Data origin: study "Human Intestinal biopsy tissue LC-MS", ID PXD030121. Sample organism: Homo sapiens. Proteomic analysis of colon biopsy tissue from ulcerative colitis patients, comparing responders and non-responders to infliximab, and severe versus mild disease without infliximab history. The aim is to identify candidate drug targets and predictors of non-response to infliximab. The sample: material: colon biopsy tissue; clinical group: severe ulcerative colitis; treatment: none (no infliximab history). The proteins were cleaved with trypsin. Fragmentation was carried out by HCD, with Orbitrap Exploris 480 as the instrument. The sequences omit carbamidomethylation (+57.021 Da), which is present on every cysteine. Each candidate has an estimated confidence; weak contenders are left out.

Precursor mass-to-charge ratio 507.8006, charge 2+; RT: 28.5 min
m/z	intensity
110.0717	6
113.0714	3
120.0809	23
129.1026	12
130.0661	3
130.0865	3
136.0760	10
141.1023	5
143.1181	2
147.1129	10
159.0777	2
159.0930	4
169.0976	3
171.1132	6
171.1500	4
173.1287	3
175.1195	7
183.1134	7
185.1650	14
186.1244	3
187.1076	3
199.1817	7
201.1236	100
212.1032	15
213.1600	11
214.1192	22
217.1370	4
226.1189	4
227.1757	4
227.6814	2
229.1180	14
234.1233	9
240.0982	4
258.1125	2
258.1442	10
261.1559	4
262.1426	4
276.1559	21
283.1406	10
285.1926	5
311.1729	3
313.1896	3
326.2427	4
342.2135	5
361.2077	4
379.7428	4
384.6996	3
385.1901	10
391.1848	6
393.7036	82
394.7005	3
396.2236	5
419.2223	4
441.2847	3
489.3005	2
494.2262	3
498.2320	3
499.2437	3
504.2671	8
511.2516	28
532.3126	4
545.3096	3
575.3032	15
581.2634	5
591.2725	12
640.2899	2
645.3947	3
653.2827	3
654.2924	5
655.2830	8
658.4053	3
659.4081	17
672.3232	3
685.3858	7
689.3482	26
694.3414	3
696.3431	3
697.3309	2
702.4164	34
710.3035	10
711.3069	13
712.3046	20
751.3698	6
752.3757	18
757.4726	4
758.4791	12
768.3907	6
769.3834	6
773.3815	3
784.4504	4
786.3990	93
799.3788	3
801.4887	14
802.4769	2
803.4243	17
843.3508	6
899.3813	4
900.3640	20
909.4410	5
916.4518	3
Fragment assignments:
y1	147.1129
y2	262.1426
y3	361.2077
y4	532.3126
y5	645.3947
y6	702.4164
y7	801.4887
b3	214.1192
b4	313.1896
y1-H2O	129.1026
y1-NH3	130.0865
y6-NH3	685.3858
y7-NH3	784.4504
a3	186.1244
a4	285.1926
Suggested sequence: GGVVGIK(carb)VDK
Probability: 40%
Alternative assignments: anything else, probability 60%
Observed mass: 1013.587 Da